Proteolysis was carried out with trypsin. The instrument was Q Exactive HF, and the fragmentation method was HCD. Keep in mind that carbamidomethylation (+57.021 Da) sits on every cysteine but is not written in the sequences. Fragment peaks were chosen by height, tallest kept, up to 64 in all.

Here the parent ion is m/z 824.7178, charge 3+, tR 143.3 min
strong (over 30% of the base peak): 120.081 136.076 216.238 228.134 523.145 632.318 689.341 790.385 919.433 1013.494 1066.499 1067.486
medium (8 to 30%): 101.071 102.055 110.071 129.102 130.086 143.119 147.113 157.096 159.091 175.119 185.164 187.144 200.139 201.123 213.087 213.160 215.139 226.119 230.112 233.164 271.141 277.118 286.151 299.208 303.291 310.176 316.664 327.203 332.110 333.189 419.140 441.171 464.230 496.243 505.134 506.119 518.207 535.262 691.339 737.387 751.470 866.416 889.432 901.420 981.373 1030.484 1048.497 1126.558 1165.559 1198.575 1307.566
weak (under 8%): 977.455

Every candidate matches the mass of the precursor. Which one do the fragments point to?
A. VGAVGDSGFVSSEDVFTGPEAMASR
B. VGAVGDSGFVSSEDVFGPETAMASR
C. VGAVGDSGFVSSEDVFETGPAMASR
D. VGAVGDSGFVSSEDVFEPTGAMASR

C. Count of matched b and y ions: 13 for A, 13 for B, 15 for C and 13 for D.

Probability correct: 99%
Peak labels:
102.055 E immonium
120.081 F immonium
129.102 a2
157.096 b2
175.119 y1
200.139 a3
226.119 internal GPA
228.134 b3
277.118 internal FE
299.208 a4
316.664 y6++
327.203 b4
332.110 internal SED
333.189 y3
419.140 internal SSED
464.230 y4
535.262 y5
632.318 y6
689.341 y7
889.432 b10
901.420 y9-H2O
919.433 y9
1048.497 y10-H2O
1066.499 y10
1165.559 y11
1307.566 b14